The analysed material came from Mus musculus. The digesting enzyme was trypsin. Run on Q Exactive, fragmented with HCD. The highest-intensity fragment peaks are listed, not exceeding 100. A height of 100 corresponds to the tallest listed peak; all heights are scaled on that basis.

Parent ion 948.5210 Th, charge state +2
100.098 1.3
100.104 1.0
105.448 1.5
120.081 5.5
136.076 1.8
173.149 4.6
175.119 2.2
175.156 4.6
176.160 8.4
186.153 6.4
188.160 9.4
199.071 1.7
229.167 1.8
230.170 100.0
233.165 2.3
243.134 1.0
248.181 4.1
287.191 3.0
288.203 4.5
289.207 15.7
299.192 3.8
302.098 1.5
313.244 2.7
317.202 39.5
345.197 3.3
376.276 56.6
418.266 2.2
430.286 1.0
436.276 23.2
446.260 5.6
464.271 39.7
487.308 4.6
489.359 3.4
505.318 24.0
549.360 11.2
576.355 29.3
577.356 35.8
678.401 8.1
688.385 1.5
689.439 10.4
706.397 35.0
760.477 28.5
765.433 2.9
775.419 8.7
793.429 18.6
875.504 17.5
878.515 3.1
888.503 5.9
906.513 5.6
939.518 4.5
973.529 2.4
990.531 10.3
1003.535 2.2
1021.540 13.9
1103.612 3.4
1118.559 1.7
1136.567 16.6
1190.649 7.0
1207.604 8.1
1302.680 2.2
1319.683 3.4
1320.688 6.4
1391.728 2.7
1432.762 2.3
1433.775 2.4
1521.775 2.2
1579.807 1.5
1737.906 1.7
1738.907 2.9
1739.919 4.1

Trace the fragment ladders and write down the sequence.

The precursor at m/z 948.5210 with charge 2+ has a neutral mass of 1895.027 Da.

y-ion ladder, read starting at the C-terminus, from H2O plus a proton (19.018):
y1 376.276: +357.258 = K(+229.16)
y2 505.318: +129.042 = E
y3 576.355: +71.037 = A
y4 689.439: +113.084 = L/I
y5 760.477: +71.038 = A
y6 875.504: +115.027 = D
y7 990.531: +115.027 = D
y8 1103.612: +113.081 = L/I
y9 1190.649: +87.037 = S
y10 1319.683: +129.034 = E
y11 1432.762: +113.079 = L/I
The whole peptide (MH+) lies 463.27 above the last y ion, matching tentatively A + Y, or F + S, or H + P, after taking off the terminal +229.16, order unknown

Beginning at a proton (1.007), read the b ions from the N-terminus:
b1 317.202: +316.195 = S with the terminal +229.16
b2 464.271: +147.069 = F
b3 577.356: +113.085 = L/I
b4 706.397: +129.041 = E
b5 793.429: +87.032 = S
b6 906.513: +113.084 = L/I
b7 1021.540: +115.027 = D
b8 1136.567: +115.027 = D
b9 1207.604: +71.037 = A
b10 1320.688: +113.084 = L/I
b11 1391.728: +71.040 = A
Remaining mass between the last b ion and MH+ - H2O: 486.30 = tentatively E + K(+229.16), order unknown

The match is (+229.16)-SFLESIDDALAEK(+229.16) (calculated mass 1895.029 Da). Note that the steps do not separate L from I.

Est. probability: 0.99
Matched peaks:
mz,ion
120.08,F immonium
230.17,cleaved tag
243.13,int(LE)
289.21,a1+
302.10,int(DDA)
317.20,b1+
376.28,y1+
436.28,a2+
446.26,b2-H2O+
464.27,b2+
487.31,y2-H2O+
505.32,y2+
549.36,a3+
576.36,y3+
577.36,b3+
678.40,a4+
688.39,b4-H2O+
689.44,y4+
706.40,b4+
760.48,y5+
765.43,a5+
775.42,b5-H2O+
793.43,b5+
875.50,y6+
878.52,a6+
888.50,b6-H2O+
906.51,b6+
939.52,precursor-H2O++
990.53,y7+
1003.54,b7-H2O+
1021.54,b7+
1103.61,y8+
1118.56,b8-H2O+
1136.57,b8+
1190.65,y9+
1207.60,b9+
1302.68,b10-H2O+
1319.68,y10+
1320.69,b10+
1391.73,b11+
1432.76,y11+
1433.78,y11+ 13C